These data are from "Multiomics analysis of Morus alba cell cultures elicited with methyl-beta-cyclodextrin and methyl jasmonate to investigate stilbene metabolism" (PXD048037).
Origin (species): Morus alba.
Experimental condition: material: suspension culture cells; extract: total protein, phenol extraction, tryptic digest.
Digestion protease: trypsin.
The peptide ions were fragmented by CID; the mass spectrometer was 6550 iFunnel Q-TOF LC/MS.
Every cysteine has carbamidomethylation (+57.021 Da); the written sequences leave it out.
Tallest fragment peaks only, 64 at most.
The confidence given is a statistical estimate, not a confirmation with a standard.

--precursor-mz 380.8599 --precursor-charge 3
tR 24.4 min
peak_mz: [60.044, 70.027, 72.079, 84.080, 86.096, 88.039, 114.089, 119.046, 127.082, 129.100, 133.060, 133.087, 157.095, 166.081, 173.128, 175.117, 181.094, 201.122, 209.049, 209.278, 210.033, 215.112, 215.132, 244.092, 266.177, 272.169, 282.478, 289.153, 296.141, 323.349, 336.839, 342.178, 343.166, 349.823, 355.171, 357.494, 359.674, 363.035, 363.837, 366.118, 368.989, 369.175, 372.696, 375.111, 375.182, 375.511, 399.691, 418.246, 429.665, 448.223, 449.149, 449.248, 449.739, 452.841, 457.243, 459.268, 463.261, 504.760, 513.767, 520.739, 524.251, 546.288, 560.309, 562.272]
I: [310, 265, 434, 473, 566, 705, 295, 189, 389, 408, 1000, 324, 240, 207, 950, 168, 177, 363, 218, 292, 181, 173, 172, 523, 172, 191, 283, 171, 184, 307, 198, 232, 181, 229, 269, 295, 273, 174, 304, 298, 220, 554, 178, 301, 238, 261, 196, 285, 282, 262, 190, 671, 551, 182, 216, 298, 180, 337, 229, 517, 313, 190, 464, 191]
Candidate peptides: {"DQTIHELER": "90%"}
Mods: none; Chemical formula: C47H77N15O18; Precursor error: +0.7 ppm; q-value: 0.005; From protein: DUF7725 domain-containing protein (L484_002581, W9QXQ0); Location: 128-136; Order not fixed by the main ion series: D1-Q2, T3-I4, E6-E8
Interpreted peaks:
imm(L/I) 86.10
a_1 88.04
y_1 175.12
b_2 244.09
y_5^2 342.18
prec-NH3^3 375.18
y_7^2 449.25
y_8-NH3^2 504.76
y_4 546.29